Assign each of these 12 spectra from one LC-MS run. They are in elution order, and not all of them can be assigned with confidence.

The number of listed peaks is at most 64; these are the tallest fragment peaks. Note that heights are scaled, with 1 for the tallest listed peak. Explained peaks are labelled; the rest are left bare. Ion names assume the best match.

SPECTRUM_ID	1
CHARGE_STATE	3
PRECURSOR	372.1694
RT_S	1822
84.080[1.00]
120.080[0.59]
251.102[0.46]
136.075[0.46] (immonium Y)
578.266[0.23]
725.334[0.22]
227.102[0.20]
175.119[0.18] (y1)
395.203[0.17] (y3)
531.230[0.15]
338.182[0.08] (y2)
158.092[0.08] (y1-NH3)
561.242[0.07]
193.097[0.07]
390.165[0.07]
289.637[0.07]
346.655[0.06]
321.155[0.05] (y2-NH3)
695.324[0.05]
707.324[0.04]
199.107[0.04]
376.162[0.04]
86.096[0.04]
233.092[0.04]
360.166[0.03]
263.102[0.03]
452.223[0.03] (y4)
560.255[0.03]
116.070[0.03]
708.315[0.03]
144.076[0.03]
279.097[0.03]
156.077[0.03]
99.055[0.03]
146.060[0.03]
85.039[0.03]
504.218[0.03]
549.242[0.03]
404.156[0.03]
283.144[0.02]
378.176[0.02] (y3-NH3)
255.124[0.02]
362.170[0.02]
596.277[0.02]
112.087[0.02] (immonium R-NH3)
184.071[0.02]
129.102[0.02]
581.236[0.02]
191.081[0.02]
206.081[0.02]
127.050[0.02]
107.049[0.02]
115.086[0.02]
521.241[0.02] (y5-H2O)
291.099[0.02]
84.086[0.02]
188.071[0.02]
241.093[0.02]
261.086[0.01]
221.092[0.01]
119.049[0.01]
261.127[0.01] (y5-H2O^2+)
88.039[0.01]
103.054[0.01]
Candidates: {"GGVSSGESGGYR at M+2": 0.70}

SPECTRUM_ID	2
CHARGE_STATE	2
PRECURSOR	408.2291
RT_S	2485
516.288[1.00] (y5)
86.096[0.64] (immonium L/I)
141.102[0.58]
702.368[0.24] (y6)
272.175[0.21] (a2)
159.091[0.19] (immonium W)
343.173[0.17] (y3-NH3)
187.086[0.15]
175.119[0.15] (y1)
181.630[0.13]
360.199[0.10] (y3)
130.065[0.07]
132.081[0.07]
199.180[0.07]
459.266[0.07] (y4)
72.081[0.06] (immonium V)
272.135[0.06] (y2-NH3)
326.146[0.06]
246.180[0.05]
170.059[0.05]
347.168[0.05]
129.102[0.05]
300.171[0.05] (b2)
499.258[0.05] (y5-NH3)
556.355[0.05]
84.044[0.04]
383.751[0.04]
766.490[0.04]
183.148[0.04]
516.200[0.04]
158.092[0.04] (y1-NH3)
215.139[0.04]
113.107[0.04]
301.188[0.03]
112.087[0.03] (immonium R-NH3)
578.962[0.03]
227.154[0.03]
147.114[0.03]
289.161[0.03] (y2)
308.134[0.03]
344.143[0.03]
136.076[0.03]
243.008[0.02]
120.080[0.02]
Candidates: {"LWGVANR": 0.99}
Cleavage: one end was not made by the enzyme

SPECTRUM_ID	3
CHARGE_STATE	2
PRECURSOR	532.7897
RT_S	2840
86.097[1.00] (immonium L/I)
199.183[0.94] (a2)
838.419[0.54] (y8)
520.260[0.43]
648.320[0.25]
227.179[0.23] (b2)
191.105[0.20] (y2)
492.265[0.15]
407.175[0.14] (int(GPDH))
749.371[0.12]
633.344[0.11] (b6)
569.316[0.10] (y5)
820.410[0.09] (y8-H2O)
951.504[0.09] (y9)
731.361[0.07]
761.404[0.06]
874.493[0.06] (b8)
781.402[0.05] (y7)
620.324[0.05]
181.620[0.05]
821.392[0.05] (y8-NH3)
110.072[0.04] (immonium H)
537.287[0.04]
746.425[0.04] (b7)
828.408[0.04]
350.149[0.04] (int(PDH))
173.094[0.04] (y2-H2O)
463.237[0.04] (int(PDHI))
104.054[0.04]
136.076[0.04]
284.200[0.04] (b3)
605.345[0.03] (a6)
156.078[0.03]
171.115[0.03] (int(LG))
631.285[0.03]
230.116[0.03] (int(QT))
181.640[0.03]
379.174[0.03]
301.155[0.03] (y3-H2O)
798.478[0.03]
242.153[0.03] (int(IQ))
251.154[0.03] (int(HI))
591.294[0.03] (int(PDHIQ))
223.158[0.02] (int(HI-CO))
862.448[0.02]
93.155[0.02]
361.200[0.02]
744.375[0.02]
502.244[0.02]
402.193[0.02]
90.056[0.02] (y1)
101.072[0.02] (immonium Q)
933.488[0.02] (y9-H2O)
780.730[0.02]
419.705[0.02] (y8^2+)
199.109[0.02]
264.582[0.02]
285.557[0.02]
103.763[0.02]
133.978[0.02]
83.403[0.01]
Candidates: {"LLGPDHIQTA": 0.99}
Cleavage: one end was not made by the enzyme

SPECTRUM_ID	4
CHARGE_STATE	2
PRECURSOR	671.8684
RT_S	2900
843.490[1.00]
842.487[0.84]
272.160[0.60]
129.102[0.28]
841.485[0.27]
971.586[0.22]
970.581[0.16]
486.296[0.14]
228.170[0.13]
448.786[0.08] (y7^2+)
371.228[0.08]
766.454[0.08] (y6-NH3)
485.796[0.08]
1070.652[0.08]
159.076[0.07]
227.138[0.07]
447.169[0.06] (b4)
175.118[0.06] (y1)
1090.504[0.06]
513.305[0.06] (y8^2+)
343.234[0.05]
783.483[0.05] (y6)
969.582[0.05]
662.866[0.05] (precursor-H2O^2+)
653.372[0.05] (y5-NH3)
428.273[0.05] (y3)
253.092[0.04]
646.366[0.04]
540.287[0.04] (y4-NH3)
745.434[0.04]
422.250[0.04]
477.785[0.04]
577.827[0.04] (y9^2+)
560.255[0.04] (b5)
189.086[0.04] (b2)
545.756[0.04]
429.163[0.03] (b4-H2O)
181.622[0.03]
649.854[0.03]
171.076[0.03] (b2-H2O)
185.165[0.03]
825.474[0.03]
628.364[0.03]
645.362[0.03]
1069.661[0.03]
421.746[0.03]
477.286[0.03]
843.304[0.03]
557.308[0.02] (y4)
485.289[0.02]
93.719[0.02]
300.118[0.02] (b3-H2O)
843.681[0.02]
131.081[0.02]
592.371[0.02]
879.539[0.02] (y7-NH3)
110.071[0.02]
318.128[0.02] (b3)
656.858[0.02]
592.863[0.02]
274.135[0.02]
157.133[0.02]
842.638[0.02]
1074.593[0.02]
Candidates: {"STEEILLERPR": 0.90}
Cleavage: one end was not made by the enzyme

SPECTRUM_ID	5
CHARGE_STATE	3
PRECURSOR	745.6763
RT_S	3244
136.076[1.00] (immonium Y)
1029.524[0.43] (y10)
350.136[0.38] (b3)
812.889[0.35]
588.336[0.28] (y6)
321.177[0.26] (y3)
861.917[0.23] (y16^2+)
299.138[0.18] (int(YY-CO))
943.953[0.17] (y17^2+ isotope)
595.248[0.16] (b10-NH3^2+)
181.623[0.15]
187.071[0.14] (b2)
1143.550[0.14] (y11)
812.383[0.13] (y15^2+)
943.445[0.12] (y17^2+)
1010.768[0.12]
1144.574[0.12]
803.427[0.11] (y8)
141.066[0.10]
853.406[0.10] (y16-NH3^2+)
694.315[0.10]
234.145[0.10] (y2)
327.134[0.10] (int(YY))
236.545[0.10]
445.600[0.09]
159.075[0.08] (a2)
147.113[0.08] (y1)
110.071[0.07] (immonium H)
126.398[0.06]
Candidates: {"ADYYVVDEHNPENTPAVSSK": 0.99}
Cleavage: one end was not made by the enzyme

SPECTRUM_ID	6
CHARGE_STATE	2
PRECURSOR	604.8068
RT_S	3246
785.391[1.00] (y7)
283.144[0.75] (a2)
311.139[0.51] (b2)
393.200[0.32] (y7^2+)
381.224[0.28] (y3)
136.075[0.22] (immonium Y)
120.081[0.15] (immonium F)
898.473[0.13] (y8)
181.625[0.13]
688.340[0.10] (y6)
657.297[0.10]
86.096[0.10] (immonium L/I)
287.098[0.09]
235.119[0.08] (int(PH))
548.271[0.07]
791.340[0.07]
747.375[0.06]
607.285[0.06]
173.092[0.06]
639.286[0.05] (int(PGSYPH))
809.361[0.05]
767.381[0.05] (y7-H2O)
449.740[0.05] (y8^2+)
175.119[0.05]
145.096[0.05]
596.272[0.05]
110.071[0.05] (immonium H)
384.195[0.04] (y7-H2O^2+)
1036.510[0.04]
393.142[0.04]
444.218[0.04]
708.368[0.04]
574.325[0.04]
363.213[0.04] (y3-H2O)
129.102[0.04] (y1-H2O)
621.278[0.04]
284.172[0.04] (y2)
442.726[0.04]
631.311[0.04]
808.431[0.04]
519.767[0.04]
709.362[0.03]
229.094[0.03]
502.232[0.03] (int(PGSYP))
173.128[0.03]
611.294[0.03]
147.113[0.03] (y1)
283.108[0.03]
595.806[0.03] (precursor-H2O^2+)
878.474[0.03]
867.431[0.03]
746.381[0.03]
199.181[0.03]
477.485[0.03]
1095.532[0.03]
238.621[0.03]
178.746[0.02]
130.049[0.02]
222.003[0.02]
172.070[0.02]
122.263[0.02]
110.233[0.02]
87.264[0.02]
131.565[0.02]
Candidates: {"FYLPGSYPHK": 0.99}
Cleavage: one end was not made by the enzyme

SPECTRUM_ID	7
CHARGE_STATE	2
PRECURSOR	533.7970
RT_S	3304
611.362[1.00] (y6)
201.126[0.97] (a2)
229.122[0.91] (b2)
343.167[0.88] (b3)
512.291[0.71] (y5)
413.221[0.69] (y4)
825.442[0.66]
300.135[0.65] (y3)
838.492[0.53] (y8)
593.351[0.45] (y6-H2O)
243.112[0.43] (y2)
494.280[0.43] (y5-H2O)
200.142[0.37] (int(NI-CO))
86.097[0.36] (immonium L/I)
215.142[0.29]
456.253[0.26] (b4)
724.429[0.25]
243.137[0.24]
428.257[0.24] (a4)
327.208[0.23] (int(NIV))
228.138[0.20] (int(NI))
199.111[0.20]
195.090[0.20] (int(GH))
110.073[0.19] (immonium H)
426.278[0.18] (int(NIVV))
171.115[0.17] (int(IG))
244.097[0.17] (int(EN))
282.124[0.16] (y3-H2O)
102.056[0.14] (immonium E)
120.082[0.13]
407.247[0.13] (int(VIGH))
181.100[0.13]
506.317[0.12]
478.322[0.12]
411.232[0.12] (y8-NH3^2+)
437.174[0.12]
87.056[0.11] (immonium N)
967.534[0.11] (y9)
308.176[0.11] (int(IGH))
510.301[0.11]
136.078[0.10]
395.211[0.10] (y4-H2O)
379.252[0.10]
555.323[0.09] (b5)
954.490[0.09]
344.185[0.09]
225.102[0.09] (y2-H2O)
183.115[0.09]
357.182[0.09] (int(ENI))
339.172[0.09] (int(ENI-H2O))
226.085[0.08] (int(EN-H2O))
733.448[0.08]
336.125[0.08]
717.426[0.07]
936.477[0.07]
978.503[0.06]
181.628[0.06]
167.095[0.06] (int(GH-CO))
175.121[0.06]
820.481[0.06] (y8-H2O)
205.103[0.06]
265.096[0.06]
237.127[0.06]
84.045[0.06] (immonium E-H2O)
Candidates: {"VENIVVIGHS": 0.99}
Cleavage: one end was not made by the enzyme

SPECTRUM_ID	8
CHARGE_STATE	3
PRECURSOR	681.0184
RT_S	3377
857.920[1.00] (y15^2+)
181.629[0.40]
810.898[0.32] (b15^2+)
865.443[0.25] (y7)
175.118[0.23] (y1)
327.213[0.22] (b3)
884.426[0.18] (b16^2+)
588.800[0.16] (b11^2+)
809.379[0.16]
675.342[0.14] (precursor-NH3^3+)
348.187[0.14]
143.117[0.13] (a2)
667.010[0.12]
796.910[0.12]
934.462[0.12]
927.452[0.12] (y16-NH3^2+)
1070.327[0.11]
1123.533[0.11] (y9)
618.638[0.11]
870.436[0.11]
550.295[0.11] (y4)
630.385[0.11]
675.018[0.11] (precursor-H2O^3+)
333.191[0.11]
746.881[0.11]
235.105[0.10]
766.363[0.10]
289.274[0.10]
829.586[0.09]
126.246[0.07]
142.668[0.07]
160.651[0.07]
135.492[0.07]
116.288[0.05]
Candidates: {"GIRPSPPGREESVEEFVR": 0.90}
Cleavage: one end was not made by the enzyme

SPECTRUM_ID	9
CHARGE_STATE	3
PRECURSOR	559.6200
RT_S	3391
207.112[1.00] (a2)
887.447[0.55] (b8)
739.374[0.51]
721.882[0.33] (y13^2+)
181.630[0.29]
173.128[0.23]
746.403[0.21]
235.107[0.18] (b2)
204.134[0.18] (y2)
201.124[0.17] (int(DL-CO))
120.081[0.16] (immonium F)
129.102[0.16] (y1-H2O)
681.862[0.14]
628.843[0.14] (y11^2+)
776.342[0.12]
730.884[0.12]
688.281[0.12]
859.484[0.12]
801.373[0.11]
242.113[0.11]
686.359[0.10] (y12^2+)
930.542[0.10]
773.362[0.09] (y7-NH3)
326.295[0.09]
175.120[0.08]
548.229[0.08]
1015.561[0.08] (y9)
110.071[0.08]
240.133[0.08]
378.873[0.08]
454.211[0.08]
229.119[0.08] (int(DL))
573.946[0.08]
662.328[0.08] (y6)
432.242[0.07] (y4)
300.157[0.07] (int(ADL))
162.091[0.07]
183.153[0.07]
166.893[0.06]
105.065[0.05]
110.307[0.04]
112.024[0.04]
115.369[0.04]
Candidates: {"SFADLQKPQTELDGK": 0.99}
Cleavage: one end was not made by the enzyme

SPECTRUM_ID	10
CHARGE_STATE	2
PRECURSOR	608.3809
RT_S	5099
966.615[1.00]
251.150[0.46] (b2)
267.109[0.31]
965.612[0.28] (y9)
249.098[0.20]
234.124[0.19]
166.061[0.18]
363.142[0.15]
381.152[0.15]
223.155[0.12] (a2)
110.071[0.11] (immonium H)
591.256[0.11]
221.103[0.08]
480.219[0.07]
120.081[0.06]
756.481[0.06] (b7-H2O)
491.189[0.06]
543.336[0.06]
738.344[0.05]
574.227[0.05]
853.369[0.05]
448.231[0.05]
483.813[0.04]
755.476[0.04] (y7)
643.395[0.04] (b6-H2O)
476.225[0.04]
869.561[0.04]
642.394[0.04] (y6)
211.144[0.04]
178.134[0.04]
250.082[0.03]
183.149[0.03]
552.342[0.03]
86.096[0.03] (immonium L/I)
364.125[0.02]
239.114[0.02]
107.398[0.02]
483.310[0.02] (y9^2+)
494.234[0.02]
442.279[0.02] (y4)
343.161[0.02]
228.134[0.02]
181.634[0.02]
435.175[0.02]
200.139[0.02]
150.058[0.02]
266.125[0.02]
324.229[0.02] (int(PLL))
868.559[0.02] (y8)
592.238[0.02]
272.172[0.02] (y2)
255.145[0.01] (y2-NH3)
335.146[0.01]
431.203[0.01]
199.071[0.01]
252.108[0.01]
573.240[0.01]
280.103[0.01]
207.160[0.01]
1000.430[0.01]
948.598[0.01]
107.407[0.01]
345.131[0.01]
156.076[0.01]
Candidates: {"LHPLLSIGLPR": 0.99}
Cleavage: one end was not made by the enzyme

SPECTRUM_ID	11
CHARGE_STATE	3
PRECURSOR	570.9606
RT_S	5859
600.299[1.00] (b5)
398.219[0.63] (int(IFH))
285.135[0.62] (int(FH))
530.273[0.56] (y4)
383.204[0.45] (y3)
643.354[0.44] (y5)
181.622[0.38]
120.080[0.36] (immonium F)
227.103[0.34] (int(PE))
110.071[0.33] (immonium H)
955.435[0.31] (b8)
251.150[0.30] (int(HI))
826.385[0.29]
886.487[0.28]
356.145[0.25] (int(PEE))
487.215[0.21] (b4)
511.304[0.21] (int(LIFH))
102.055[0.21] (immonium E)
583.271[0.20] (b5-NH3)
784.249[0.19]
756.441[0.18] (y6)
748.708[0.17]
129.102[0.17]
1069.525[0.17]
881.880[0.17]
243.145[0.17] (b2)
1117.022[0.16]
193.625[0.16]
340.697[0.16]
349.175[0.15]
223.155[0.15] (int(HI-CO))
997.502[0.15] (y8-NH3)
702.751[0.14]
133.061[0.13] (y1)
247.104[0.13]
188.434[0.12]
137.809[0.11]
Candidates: {"NKEDLPEELIFHIN": 0.99}
Cleavage: one end was not made by the enzyme

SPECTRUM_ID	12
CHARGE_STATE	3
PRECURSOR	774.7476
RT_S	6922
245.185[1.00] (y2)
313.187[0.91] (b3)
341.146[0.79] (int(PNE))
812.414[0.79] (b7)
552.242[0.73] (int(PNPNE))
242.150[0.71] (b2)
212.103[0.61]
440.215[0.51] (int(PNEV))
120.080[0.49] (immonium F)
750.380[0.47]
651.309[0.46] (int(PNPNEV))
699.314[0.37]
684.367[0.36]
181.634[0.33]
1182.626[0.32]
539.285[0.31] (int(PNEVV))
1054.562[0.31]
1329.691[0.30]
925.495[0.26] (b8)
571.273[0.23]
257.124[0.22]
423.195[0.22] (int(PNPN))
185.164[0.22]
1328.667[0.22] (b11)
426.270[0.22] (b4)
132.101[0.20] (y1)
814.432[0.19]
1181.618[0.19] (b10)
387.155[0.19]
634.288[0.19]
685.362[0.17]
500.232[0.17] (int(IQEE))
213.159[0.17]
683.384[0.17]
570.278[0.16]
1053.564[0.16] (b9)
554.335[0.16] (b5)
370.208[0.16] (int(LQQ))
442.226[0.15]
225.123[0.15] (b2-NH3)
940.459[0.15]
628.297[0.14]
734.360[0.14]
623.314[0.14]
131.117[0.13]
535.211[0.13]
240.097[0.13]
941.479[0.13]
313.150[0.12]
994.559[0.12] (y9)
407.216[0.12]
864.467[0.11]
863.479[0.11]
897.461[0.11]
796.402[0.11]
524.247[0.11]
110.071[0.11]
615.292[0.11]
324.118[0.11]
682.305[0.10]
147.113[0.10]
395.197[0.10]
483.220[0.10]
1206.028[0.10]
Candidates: {"IQAIQEELQQFPNPNEVVLL": 0.99}
Protein: ATP synthase protein MI25 (ATP4, Q04613); Organism: Arabidopsis thaliana; Cleavage: one end was not made by the enzyme

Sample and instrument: Sample organism: Arabidopsis thaliana. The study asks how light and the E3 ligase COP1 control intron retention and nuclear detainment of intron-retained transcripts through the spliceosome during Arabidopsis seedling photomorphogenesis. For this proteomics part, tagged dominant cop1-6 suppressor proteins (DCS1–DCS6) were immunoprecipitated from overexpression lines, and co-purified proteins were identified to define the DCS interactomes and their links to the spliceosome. Sample conditions: genotype: DCS2 overexpression (YFP tag); treatment: immunoprecipitation bait DCS2 (YFP tag). The protein sample was treated with trypsin for digestion. MS2 spectra: HCD, acquired on Orbitrap Fusion.